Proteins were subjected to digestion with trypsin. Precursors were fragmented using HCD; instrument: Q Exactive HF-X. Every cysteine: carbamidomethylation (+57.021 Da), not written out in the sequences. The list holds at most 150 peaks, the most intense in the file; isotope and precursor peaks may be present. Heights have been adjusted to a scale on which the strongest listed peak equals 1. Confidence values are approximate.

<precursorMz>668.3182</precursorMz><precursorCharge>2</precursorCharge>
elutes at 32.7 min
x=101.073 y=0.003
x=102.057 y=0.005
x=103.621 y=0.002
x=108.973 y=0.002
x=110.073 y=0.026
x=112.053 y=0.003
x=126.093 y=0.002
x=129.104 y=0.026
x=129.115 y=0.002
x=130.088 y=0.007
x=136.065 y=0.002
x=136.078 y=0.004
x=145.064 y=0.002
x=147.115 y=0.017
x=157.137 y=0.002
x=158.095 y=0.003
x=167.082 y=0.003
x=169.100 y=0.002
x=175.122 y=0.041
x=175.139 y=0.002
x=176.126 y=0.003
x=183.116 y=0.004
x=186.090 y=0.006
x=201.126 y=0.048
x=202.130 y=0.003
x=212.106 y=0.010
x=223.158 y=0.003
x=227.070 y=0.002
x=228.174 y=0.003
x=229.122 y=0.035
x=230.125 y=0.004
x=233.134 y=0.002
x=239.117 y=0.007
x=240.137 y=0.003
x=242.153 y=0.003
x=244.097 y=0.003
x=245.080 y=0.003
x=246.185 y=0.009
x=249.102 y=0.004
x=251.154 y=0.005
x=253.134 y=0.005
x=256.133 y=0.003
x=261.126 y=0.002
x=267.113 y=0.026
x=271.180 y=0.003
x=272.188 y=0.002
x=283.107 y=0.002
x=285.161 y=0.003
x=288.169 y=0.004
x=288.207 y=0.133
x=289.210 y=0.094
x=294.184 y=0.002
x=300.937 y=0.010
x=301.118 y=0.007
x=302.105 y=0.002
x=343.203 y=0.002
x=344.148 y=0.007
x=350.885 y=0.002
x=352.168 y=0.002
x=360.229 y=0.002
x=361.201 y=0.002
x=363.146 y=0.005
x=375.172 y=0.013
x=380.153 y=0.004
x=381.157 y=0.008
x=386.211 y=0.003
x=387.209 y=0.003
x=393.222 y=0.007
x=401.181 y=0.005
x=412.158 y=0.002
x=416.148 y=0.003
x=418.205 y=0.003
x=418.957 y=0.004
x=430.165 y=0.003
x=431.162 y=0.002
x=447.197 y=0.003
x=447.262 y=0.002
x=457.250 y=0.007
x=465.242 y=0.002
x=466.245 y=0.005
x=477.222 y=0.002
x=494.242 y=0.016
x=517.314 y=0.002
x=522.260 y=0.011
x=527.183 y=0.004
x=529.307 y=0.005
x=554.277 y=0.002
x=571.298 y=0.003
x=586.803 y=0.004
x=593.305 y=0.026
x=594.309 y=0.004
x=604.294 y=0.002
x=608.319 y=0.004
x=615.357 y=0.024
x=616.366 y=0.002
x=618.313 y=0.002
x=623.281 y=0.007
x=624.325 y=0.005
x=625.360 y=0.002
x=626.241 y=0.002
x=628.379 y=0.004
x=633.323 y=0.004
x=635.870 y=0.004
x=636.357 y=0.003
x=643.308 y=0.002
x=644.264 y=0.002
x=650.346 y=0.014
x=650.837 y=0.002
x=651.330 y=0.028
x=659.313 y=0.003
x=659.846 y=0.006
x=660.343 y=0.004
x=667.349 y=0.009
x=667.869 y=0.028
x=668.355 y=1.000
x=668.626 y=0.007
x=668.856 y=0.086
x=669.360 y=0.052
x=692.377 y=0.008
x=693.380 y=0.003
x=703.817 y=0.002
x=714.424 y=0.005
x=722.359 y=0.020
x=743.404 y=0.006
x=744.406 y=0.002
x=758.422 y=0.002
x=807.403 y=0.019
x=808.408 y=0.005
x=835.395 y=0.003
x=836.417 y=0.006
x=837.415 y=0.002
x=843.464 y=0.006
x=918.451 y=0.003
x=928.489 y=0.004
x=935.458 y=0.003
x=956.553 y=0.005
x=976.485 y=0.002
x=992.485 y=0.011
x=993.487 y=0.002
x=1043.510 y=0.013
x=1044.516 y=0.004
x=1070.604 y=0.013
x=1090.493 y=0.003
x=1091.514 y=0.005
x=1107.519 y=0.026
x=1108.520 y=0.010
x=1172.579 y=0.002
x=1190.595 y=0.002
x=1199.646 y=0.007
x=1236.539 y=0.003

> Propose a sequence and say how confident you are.
VEDGQDVAEM[Oxidation]VK
Confidence: 99%

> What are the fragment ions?
m/z 147.115: y1+
m/z 246.185: y2+
m/z 393.222: y3+
m/z 522.260: y4+
m/z 593.305: y5+
m/z 692.377: y6+
m/z 807.403: y7+
m/z 935.458: y8+
m/z 992.485: y9+
m/z 1107.519: y10+
m/z 1236.539: y11+
m/z 229.122: b2+
m/z 344.148: b3+
m/z 644.264: b6+
m/z 129.104: y1-H2O+
m/z 130.088: y1-NH3+
m/z 228.174: y2-H2O+
m/z 529.307: y5-CH4SO+
m/z 628.379: y6-CH4SO+
m/z 743.404: y7-CH4SO+
m/z 918.451: y8-NH3+
m/z 928.489: y9-CH4SO+
m/z 1043.510: y10-CH4SO+
m/z 1090.493: y10-NH3+
m/z 626.241: b6-H2O+
m/z 201.126: a2+
m/z 659.313: prec-H2O++
m/z 301.118: internal DGQ
m/z 302.105: internal EDG
m/z 416.148: internal DGQD
m/z 430.165: internal EDGQ
m/z 447.197: internal VAEM[Oxidation]
m/z 101.073: imm(Q)
m/z 102.057: imm(E)
m/z 202.130: a2+ isotope
m/z 230.125: b2+ isotope
m/z 594.309: y5+ isotope
m/z 693.380: y6+ isotope
m/z 744.406: y7-CH4SO+ isotope
m/z 808.408: y7+ isotope
m/z 993.487: y9+ isotope
m/z 1044.516: y10-CH4SO+ isotope
m/z 1108.520: y10+ isotope

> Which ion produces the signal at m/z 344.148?
m/z 344.148 = b3+; the first 3 residues (VED), charge 1+.

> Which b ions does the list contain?
b2, b3 and b6.

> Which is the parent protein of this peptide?
Aldo/keto reductase (pgoN, A0A1D2LJN4, Brochothrix thermosphacta), residues 27 to 38.

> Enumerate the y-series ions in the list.
y1, y2, y3, y4, y5, y6, y7, y8, y9, y10 and y11.